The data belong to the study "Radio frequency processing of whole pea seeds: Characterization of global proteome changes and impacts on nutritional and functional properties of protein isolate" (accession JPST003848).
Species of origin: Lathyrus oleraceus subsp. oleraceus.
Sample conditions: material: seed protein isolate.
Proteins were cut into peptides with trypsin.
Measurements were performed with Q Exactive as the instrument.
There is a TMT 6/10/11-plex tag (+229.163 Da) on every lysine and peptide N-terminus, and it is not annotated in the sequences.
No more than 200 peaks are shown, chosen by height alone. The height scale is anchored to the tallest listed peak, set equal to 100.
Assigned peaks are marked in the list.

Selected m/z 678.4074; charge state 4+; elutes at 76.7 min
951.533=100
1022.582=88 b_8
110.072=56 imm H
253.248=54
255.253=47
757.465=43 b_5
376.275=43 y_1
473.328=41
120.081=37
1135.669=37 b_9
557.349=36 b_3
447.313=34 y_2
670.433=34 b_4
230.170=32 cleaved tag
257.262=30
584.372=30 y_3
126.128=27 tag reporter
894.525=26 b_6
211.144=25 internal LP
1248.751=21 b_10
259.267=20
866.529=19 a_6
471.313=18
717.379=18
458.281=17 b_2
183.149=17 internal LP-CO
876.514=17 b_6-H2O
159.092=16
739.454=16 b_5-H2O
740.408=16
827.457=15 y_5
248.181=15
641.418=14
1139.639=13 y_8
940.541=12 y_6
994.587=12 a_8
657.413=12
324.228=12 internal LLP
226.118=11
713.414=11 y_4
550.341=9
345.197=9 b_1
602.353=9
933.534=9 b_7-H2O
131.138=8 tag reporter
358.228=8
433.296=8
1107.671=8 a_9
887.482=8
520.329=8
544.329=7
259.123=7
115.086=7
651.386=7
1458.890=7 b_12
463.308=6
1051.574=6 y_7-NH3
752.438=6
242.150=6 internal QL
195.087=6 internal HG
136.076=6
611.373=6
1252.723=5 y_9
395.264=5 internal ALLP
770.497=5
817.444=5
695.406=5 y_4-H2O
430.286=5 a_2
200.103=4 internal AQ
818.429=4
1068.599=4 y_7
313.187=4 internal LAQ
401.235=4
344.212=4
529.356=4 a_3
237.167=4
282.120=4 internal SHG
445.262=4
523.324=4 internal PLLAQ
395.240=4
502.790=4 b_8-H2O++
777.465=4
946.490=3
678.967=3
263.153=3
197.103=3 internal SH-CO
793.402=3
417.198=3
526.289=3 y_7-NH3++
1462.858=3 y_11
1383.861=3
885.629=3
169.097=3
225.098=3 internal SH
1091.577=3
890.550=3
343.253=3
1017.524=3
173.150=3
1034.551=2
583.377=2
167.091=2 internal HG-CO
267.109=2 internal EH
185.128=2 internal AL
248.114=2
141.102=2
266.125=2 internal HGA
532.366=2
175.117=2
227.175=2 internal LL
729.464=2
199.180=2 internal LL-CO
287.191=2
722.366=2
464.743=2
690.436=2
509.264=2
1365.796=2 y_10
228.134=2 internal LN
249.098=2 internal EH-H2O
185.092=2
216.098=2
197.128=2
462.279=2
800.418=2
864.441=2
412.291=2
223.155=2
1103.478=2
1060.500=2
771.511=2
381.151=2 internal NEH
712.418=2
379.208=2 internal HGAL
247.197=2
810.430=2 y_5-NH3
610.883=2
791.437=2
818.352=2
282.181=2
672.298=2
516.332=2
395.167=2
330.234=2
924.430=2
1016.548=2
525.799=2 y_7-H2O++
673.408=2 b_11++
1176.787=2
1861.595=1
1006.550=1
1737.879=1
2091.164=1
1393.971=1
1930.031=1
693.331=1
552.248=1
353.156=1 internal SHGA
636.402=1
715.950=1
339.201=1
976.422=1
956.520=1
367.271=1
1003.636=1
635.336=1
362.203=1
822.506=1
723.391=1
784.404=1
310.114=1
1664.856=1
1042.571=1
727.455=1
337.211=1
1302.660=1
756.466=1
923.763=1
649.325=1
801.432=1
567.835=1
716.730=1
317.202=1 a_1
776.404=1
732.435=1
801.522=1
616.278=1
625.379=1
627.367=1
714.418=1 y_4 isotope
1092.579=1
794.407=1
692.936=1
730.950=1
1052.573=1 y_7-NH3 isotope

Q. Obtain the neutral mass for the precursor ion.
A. First m/z − 1.00728, then × 4: 2709.600 Da.

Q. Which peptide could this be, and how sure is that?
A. DLVLSHGALLPLLAQLNEHAK
How sure: 99%

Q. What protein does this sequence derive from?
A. Importin subunit alpha (KIW84_030624, A0A9D5AWG7, Pisum sativum), residues 196 to 216.

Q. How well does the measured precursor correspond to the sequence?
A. Compared with the calculated m/z (678.4060), the error amounts to +2.1 ppm.